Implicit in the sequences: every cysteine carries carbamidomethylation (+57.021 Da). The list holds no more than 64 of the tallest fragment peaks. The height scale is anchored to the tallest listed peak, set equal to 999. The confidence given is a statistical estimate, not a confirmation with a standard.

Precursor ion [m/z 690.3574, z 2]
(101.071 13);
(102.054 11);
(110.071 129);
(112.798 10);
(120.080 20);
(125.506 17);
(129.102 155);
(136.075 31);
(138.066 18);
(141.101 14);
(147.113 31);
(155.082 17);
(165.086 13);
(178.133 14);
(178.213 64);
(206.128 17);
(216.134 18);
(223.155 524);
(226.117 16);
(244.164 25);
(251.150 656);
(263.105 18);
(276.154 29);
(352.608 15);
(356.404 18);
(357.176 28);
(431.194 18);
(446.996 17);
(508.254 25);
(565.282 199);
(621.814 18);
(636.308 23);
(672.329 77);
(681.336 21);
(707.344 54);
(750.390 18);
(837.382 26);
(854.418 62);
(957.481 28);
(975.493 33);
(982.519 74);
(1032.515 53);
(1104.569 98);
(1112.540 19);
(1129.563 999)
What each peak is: y2 +KE (276.154); y6 (750.390); y8 +PQ (975.493); y9 +G (1032.515); y10 +P (1129.563); y10(2+) (565.282); y11(2+) +L (621.814); b2 +HL (251.150); b9 (957.481); b10 +F (1104.569); y7-NH3(2+) (431.194); y9-NH3(2+) (508.254); y10-NH3 (1112.540); a2 (223.155); parent-H2O(2+) (681.336); int PG (155.082); int PQ (226.117); int PGPQQQ (636.308); imm(Q) (101.071); imm(E) (102.054); imm(H) (110.071); imm(F) (120.080)
Sequence: HLPGPQQQAFKE 99%
PTMs: none
Molecular formula: C62H94N18O18
Calculated monoisotopic mass: 1378.6993 Da
Error: +0.7 ppm
Explained intensity: 78%
Cleavages seen: 7 of 11
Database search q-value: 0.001
Specificity: one end was not made by the enzyme
Order not fixed by the main ion series: P5-Q6, Q7-A9, K11-E12

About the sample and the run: Tandem mass spectra were obtained on Orbitrap Fusion ETD by means of HCD fragmentation. Sample: chemically synthesised peptides.